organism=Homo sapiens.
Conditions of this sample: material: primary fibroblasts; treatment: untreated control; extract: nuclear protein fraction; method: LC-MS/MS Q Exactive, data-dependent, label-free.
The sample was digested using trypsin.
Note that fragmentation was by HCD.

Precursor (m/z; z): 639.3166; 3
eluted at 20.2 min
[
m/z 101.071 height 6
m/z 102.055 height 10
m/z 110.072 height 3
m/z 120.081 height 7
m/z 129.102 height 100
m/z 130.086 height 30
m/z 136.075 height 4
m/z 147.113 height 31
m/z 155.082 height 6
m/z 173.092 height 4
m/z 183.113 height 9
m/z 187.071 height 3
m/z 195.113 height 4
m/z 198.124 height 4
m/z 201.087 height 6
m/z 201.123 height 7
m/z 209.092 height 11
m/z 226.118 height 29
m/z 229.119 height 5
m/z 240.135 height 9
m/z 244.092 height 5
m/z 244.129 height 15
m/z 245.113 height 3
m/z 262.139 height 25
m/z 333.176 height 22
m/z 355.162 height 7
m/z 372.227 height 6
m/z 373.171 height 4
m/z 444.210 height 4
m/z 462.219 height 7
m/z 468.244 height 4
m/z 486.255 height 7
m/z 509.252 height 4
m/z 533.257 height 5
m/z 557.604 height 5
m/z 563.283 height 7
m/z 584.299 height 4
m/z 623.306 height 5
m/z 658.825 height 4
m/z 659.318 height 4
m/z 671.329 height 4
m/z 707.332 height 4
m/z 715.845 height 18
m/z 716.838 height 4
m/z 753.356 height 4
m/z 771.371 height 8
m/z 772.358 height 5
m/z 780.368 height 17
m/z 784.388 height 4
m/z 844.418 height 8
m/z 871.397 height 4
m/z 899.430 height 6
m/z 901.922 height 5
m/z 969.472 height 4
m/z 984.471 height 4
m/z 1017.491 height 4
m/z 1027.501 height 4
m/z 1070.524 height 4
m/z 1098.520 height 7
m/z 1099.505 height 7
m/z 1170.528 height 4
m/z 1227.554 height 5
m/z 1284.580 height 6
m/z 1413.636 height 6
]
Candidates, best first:
1. LDKENALDRAEQAEADK: possible
2. LDKENAIDRAEQAEADK: possible
These differ only by I and L, which have the same mass.
Precursor neutral mass: 1914.928 Da
Assignments for the first candidate:
147.113 → y(1)
262.139 → y(2)
333.176 → y(3)
462.219 → y(4)
533.257 → y(5)
1017.491 → y(9)
509.252 → y(9)++
623.306 → y(11)++
658.825 → y(12)++
715.845 → y(13)++
780.368 → y(14)++
844.418 → y(15)++
563.283 → y(15)+++
901.922 → y(16)++
229.119 → b(2)
486.255 → b(4)
671.329 → b(6)
129.102 → y(1)-H2O
130.086 → y(1)-NH3
244.129 → y(2)-H2O
245.113 → y(2)-NH3
444.210 → y(4)-H2O
707.332 → y(13)-NH3++
468.244 → b(4)-H2O
201.123 → a(2)
173.092 → int AE-CO
187.071 → int AD
201.087 → int AE
244.092 → int EN
355.162 → int DKE-H2O
373.171 → int DKE
101.071 → imm Q
102.055 → imm E